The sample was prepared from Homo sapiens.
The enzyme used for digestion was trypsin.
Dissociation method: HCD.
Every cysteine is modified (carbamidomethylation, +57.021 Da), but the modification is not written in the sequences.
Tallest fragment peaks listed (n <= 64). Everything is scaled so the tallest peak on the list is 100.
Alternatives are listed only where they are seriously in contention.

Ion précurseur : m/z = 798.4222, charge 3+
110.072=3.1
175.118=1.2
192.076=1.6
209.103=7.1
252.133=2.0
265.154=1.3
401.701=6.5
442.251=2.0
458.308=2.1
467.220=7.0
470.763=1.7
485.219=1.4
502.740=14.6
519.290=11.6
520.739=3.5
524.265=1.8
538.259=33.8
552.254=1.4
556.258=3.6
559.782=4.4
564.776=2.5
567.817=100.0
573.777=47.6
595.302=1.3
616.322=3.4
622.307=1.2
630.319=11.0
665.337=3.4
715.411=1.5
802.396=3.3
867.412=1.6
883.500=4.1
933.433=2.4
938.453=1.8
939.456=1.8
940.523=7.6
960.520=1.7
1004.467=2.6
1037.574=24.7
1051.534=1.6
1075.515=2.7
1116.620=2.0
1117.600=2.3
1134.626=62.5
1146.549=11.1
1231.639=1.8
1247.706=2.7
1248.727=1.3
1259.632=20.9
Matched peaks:
567.817: y11++
1134.626: y11
573.777: b12++
538.259: b11++
1037.574: y10
1259.632: b13
502.740: b10++
519.290: y10++
1146.549: b12
630.319: b13++
940.523: y9
209.103: b2
467.220: b9++
401.701: b8++
883.500: y8
665.337: b7
802.396: b8
110.072: immonium H
1075.515: b11
1247.706: y12
1004.467: b10
564.776: b12-H2O++
933.433: b9
1117.600: y11-NH3
458.308: y4
442.251: y8++
1116.620: y11-H2O
252.133: internal-PPG
1231.639: a13
470.763: y9++
1051.534: b22-H2O++
715.411: y6
552.254: b6
175.118: y1
Plausible peptides:
  AHGNTALHMAAALPPGPAQEAIVR [99%]
Mods: none
Monoisotopic mass: 2392.2434 Da
Precursor mass error: +0.6 ppm
From protein: NF-kappa-B inhibitor delta (NFKBID, Q8NI38)
Position in protein: 242-265
Taxon: Homo sapiens